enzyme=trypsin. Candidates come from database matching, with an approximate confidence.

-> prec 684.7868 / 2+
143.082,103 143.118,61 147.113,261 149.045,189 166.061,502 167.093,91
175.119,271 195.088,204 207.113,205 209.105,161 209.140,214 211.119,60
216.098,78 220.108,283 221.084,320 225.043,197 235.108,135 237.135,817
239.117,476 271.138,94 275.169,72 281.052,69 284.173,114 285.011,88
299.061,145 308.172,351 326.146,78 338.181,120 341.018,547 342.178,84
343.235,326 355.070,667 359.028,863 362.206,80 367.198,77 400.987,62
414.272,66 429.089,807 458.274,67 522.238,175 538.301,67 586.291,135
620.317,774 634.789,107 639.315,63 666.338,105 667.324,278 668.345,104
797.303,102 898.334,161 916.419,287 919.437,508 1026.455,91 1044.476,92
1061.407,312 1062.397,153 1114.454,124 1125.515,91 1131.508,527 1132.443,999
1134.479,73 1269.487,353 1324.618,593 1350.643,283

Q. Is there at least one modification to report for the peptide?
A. Yes, record carbamidomethylation on C6 and carbamidomethylation on C8.

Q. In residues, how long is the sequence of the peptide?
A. Residue count: 11.

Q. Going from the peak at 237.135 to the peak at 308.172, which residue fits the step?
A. The peaks are 71.037 apart, matching alanine (A) with residue mass 71.037.

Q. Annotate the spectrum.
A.
147.11 → y1
209.14 → a2
237.14 → b2
275.17 → y2
308.17 → b3
362.21 → y3
522.24 → y4
797.30 → y6
898.33 → y7
1061.41 → y8
1132.44 → y9
1269.49 → y10

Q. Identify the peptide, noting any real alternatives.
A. VHAYTC[+57.0215]DC[+57.0215]SQK 0.99

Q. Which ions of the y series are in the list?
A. y1, y2, y3, y4, y6, y7, y8, y9 and y10.

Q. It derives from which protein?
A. Epidermal retinol dehydrogenase 2 (SDR16C5, Q8N3Y7), residues 92 to 102.

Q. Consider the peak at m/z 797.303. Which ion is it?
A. The peak at m/z 797.303 belongs to y6, i.e. the last 6 residues (CDCSQK), charge 1+.

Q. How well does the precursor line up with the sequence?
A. m/z calculated: 684.7872. Resulting error: -0.6 ppm.